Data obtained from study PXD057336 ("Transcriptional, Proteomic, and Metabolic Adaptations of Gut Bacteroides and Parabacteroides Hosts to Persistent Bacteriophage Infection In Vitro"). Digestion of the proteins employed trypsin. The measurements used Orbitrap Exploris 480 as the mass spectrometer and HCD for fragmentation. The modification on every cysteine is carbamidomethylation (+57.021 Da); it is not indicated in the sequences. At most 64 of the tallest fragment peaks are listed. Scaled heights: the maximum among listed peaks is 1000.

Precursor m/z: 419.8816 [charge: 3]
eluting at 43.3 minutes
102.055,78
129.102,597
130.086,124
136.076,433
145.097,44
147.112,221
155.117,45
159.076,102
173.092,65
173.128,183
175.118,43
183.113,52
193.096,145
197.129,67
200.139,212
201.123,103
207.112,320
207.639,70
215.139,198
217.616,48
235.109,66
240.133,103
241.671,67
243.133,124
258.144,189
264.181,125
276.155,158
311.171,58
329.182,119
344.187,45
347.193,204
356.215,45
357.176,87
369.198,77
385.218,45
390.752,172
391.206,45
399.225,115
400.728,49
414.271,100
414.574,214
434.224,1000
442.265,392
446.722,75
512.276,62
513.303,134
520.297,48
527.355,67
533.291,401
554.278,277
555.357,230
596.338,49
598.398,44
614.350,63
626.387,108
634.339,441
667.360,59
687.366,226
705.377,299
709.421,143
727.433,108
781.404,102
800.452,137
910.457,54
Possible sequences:
1. AYLENIGQGHR (confidence 99%)
Mods: none
Formula: C54H84N18O17
Matched intensity: 16%
Bonds covered: 6 of 10
Source protein: Glycine dehydrogenase (decarboxylating) (gcvP, A0A6N2SGA2)
Order not shown by the fragments: A1-Y2, L3-E4, G7-Q8, G9-H10
Fragment assignments: {"y(1)+": 175.118, "y(3)+": 369.198, "y(5)+": 554.278, "y(6)+": 667.360, "y(7)+": 781.404, "y(7)++": 391.206, "b(2)+": 235.109, "y(8)-H2O++": 446.722, "a(2)+": 207.112, "imm E": 102.055, "imm Y": 136.076}
Probably mixed in: AKEIIATVSAEK/3 at m/z 420.58, with y(1)+ 147.112, b(2)+ 200.139, y(2)+ 276.155, b(3)+ 329.182, y(3)+ 347.193, y(4)+ 434.224, b(4)+ 442.265, y(5)+ 533.291, b(6)+ 626.387, y(6)+ 634.339, y(7)+ 705.377, b(7)+ 727.433